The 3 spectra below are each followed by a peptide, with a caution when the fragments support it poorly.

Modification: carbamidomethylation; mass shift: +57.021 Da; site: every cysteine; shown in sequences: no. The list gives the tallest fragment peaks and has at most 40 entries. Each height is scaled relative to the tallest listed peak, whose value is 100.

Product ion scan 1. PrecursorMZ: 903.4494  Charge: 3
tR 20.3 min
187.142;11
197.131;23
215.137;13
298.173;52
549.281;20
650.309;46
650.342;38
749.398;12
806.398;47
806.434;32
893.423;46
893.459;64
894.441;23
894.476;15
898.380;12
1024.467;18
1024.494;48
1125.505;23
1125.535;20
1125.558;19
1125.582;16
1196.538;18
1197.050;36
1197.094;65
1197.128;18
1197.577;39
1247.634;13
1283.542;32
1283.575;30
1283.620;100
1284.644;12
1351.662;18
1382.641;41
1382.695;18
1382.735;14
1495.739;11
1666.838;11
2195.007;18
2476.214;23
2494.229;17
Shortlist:
#1 LTTPTYGDLNHLVSATMSGVTTCLR [90%]
Elemental formula: C115H190N32O39S2 | Intensity explained: 54% | Neutral mass: 2707.326 Da
Marked peaks:
187.142	a2
197.131	b2-H2O
215.137	b2
298.173	b3-H2O
549.281	y4
650.342	y5
749.398	y6
806.434	y7
893.459	y8
1024.494	y9
1125.535	y10
1196.538	b11-NH3
1197.094	y22²⁺
1247.634	y23²⁺
1283.620	y12
1382.695	y13
1495.739	y14
1666.838	b16-H2O
2476.214	y23-H2O
2494.229	y23

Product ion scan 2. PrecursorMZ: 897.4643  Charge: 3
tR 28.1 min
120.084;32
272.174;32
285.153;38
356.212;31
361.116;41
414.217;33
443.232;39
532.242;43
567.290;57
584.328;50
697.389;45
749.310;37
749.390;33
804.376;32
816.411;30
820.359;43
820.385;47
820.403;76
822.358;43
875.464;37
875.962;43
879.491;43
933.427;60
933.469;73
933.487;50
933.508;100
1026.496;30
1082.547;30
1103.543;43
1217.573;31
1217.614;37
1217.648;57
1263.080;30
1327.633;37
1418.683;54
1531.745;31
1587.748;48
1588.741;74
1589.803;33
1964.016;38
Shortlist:
#1 GLNWLISLYENGINGILADEMGLGK [60%]
#2 something else [40%]
Neutral mass: 2689.371 Da
Marked peaks:
285.153	b3
567.290	b5-NH3
820.385	y8
933.469	y9
1217.614	y12

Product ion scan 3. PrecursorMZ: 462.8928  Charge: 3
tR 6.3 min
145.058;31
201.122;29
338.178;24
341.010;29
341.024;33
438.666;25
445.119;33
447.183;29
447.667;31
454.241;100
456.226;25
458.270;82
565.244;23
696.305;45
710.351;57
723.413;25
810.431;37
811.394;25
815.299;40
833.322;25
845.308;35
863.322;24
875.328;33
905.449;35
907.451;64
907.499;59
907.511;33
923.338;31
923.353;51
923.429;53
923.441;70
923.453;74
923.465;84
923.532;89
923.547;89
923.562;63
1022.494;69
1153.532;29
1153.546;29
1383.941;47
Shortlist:
#1 TKGNDFFIDDSK [60%]
#2 something else [40%]
Neutral mass: 1385.657 Da
Marked peaks:
905.449	b8-H2O
923.465	b8
1153.532	b10

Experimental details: Sample origin: Homo sapiens. Proteolysis was carried out with trypsin.